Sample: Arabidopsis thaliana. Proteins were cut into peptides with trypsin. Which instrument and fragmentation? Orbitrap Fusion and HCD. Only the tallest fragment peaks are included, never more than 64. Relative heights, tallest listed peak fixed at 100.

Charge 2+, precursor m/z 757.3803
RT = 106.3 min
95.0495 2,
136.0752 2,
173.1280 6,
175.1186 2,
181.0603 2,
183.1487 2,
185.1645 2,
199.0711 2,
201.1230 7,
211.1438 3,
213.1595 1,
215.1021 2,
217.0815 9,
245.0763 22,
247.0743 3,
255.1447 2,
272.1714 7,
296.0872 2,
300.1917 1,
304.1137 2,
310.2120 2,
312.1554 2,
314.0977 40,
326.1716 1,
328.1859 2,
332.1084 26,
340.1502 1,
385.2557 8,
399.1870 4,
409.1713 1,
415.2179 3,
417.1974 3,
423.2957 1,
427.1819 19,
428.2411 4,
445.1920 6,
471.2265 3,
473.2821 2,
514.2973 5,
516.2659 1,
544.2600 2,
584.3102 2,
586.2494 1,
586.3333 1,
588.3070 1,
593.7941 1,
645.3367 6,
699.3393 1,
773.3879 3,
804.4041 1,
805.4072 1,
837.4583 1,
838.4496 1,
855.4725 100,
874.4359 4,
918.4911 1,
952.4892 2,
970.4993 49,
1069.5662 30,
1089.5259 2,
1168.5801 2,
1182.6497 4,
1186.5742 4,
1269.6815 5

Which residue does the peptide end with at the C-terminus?
Arginine [R].

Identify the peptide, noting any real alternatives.
DESLVDPLMELPR
Probability correct: 99%
Other possibilities: none in contention

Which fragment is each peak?
855.4725 is y7 | 970.4993 is y8 | 314.0977 is b3-H2O | 1069.5662 is y9 | 332.1084 is b3 | 245.0763 is b2 | 427.1819 is b4-H2O | 217.0815 is a2 | 385.2557 is y3 | 272.1714 is y2 | 201.1230 is int(SL) | 445.1920 is b4 | 173.1280 is int(SL-CO) | 645.3367 is y5 | 514.2973 is y4 | 1269.6815 is y11 | 1182.6497 is y10 | 428.2411 is y7++ | 211.1438 is int(PL) | 471.2265 is int(PLME) | 415.2179 is int(SLVD) | 417.1974 is a4 | 175.1186 is y1 | 183.1487 is int(PL-CO) | 215.1021 is int(VD) | 584.3102 is int(PLMEL) | 255.1447 is y2-NH3 | 544.2600 is b5 | 185.1645 is int(LV-CO) | 312.1554 is int(VDP) | 952.4892 is y8-H2O | 328.1859 is int(LVD) | 304.1137 is a3 | 838.4496 is y7-NH3 | 326.1716 is int(DPL) | 300.1917 is int(SLV) | 213.1595 is int(LV) | 837.4583 is y7-H2O | 516.2659 is a5

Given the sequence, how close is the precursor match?
Error in ppm: -2.2 (calculated m/z 757.3820).